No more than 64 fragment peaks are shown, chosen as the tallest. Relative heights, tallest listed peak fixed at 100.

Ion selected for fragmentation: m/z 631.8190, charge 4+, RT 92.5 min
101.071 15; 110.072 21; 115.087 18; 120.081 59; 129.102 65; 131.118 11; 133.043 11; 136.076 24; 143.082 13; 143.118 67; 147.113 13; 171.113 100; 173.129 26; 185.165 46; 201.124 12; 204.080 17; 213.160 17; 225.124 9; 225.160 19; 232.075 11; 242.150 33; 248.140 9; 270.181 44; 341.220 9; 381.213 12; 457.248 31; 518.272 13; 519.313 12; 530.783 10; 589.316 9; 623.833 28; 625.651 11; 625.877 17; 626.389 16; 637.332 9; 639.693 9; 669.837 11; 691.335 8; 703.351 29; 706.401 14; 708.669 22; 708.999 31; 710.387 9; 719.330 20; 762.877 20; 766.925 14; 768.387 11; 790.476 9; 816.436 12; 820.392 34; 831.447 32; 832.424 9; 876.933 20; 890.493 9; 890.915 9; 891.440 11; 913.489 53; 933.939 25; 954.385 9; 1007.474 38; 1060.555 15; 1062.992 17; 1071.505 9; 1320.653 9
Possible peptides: {"VAVIQFSEDSKMEFPLNAHFSK": "99%"}
Modifications: none
Molecular formula: C115H174N28O34S
Monoisotopic mass: 2523.2468 Da
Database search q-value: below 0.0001
Protein match: Collagen alpha-3(VI) chain (Col6a3, E9PWQ3)
Position in protein: 1268-1289
Species: Mus musculus
Precursor neutral mass: 2523.247 Da
Order not shown by the fragments: V1-A2, S7-D9, S10-K11, M12-E13, F20-S21
Annotated peaks:
101.071: immonium Q
110.072: immonium H
120.081: immonium F
129.102: y1-H2O
143.118: a2
147.113: y1
171.113: b2
185.165: int. VI-CO
213.160: int. VI
242.150: int. IQ
270.181: b3
341.220: int. VIQ
381.213: y3
457.248: y8++
518.272: y4
530.783: y9++
589.316: y5
703.351: y6
768.387: y13++
816.436: y7
913.489: y8
933.939: y16++
1007.474: y17++
1060.555: y9
1062.992: y18-NH3++
1071.505: y18++
1320.653: y11

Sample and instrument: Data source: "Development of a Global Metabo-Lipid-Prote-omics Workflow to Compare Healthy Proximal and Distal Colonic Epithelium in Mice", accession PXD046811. Species sampled: Mus musculus. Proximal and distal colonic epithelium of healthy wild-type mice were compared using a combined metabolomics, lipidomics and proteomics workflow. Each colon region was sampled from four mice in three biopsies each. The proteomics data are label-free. Recorded for this sample: genotype: wild type; health: healthy. Digestion of the proteins employed trypsin. Note that the data were acquired on Q Exactive HF-X with HCD fragmentation.